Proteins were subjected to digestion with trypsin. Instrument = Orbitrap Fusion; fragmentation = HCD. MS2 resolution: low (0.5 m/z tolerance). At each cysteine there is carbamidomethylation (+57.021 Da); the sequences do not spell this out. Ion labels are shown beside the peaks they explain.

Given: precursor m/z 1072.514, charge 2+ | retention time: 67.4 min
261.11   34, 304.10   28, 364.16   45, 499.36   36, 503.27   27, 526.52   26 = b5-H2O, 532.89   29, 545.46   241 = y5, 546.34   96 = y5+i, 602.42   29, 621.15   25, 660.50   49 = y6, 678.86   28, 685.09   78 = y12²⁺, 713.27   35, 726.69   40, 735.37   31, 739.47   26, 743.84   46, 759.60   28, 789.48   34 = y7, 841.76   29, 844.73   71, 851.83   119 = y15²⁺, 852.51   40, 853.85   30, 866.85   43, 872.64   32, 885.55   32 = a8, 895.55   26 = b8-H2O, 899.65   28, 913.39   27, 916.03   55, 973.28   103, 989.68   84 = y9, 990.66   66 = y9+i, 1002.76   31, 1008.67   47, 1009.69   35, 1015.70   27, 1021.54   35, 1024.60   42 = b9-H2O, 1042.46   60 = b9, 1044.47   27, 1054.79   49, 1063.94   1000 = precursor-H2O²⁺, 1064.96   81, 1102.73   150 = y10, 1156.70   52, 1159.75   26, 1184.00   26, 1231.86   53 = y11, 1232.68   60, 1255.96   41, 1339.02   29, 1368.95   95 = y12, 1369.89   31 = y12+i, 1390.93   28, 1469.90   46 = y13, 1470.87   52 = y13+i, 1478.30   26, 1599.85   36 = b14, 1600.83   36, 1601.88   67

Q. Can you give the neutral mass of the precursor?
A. First m/z − 1.00728, then × 2: 2143.013 Da.

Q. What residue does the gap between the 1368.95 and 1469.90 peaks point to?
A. The step is 100.95; threonine (T) has residue mass 101.05 and matches it.

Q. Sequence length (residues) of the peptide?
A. Residue count: 19.

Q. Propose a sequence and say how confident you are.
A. EALETMTHEITVEDGLAER
Assignment confidence: 0.99

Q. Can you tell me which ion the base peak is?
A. m/z 1063.94 is labelled precursor-H2O²⁺, which refers to the whole peptide after loss of water.

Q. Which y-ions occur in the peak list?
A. y5, y6, y7, y9, y10, y11, y12, y13 and y15.

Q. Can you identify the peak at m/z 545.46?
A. m/z 545.46 is assigned as y5, that is, the last 5 residues (GLAER), charge 1+.

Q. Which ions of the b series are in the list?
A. b9 and b14.